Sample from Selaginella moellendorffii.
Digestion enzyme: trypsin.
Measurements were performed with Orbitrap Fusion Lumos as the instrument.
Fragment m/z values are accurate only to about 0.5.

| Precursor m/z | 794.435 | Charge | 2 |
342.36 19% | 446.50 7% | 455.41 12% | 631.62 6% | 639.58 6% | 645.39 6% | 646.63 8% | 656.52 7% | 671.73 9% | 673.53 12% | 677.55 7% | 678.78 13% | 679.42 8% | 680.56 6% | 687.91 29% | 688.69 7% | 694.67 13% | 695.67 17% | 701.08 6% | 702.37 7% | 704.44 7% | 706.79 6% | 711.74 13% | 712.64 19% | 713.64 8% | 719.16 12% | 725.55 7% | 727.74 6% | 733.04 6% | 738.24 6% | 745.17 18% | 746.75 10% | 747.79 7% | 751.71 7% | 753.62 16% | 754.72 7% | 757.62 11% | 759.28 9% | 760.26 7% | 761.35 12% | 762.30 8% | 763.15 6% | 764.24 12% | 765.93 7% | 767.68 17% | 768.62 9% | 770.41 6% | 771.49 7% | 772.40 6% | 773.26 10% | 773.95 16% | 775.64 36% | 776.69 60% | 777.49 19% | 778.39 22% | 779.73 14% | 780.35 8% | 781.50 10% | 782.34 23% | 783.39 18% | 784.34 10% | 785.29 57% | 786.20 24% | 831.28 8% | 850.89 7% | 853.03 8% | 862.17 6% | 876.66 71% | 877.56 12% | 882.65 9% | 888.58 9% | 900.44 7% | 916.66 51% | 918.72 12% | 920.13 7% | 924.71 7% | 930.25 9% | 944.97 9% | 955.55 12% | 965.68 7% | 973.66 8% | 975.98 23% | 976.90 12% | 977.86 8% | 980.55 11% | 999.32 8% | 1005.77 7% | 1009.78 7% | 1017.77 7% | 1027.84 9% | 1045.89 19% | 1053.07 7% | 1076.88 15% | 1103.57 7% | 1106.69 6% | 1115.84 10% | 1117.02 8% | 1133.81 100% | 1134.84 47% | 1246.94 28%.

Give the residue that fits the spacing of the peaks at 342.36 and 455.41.
The residue matching the gap of 113.05 is leucine or isoleucine (L/I), residue mass 113.08.

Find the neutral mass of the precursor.
The value is 1586.855 Da, the product of (m/z − 1.00728) and 2.

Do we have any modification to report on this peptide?
No, none to report.

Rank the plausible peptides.
VNQIGTVTESIEAVK
Estimated confidence: 99%

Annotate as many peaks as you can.
- y11, 1133.81
- y8, 876.66
- precursor-H2O^2+, 785.29
- y11 isotope, 1134.84
- y7, 775.64
- y12, 1246.94
- b7, 712.64
- b3, 342.36
- y14^2+, 745.17
- b7-NH3, 695.67
- y10, 1076.88
- b7-H2O, 694.67
- b4, 455.41
- y8 isotope, 877.56
- y7-H2O, 757.62
- y11-H2O, 1115.84
- b7 isotope, 713.64
- y6, 646.63
- y11-H2O isotope, 1117.02
- b9-H2O, 924.71
- y4, 446.50